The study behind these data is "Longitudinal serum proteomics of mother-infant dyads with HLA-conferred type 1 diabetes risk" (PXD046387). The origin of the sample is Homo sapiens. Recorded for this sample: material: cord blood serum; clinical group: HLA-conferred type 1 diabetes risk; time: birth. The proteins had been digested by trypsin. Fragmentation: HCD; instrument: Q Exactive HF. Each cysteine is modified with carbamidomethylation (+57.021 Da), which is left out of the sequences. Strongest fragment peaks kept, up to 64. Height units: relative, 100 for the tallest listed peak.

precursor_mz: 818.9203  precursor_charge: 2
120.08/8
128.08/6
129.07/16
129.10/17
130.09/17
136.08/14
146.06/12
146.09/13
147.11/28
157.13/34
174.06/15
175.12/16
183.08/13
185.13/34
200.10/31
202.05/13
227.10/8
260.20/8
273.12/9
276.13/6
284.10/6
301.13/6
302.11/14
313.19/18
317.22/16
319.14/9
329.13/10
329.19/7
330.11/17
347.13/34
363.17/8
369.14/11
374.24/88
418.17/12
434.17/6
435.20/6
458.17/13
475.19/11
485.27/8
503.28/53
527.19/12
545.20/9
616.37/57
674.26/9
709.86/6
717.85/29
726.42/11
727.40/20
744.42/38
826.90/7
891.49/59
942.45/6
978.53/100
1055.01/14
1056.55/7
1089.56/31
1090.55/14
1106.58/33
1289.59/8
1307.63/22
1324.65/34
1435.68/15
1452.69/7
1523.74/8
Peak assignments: 147.11 (y1 +K) | 260.20 (y2 +L) | 317.22 (y3 +G) | 374.24 (y4 +G) | 503.28 (y5 +E) | 616.37 (y6 +L) | 744.42 (y7 +Q) | 891.49 (y8 +F) | 978.53 (y9 +S) | 1106.58 (y10 +Q) | 1324.65 (y11 +W(diox)) | 1523.74 (y13 +AQ) | 185.13 (b2 +IA) | 313.19 (b3 +Q) | 129.10 (y1-18) | 130.09 (y1-17) | 485.27 (y5-18) | 726.42 (y7-18) | 727.40 (y7-17) | 1089.56 (y10-17) | 1307.63 (y11-17) | 1435.68 (y12-17) | 717.85 (y12-18^2) | 157.13 (a2) | 200.10 (internal AQ) | 276.13 (internal FQ) | 319.14 (internal QW(diox)-28) | 347.13 (internal QW(diox)) | 363.17 (internal QSF) | 418.17 (internal AQW(diox)) | 434.17 (internal W(diox)QS) | 475.19 (internal QW(diox)Q) | 120.08 (immonium F)
Candidate: IAQW(diox)QSFQLEGGLK
Confidence: fairly confident
Alternatives: none
Modified residues: dioxidation on W4
Molecular formula: C74H113N19O23
Precursor error: +0.2 ppm
Matched intensity: 73%
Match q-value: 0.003
From protein: Alpha-2-macroglobulin (A2M, P01023)
Position in protein: 175-188
Taxon: Homo sapiens
Observed mass: 1635.826 Da